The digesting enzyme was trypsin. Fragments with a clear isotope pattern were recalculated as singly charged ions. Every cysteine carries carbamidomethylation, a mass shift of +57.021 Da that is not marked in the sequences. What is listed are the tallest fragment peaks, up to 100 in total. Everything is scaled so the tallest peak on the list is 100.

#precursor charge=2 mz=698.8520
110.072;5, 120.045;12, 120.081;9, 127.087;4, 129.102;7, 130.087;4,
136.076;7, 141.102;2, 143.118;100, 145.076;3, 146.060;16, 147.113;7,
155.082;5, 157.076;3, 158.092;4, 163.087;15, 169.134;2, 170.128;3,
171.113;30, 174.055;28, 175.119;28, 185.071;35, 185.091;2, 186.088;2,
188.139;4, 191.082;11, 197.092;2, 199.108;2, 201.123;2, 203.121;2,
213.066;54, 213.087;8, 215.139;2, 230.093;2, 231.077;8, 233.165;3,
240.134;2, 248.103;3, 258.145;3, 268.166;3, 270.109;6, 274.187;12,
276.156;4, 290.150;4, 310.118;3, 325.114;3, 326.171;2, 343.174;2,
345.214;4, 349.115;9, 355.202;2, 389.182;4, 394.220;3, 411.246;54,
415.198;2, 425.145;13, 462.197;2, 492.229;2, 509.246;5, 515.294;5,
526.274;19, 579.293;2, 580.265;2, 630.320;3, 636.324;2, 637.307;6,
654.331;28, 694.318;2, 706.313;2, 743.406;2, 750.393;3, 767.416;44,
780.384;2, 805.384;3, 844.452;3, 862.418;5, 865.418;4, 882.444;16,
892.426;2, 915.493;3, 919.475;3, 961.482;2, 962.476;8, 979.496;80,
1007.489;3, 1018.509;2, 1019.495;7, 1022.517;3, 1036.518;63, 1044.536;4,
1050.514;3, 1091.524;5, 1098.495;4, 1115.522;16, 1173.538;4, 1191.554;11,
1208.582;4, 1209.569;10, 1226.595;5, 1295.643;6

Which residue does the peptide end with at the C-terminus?
It is arginine (R).

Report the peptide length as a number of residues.
Residue count: 12.

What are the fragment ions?
110.072 imm(H), 127.087 int GP-CO, 143.118 a2, 155.082 int GP, 158.092 y1-NH3, 171.113 b2, 175.119 y1, 185.091 int PD-CO, 213.087 int PD, 248.103 int W(+3.99)G, 270.109 int GPD, 274.187 y2, 326.171 int PDL, 343.174 b3-H2O, 394.220 y3-NH3, 411.246 y3, 509.246 y4-NH3, 526.274 y4, 636.324 y5-H2O, 637.307 y5-NH3, 654.331 y5, 706.313 int PDLQDH, 750.393 y6-NH3, 767.416 y6, 865.418 y7-NH3, 882.444 y7, 961.482 y8-H2O, 962.476 y8-NH3, 979.496 y8, 1018.509 y9-H2O, 1019.495 y9-NH3, 1036.518 y9, 1208.582 y10-H2O, 1209.569 y10-NH3, 1226.595 y10

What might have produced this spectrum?
1. GIW(+3.99)GPDLQDHVR (90%)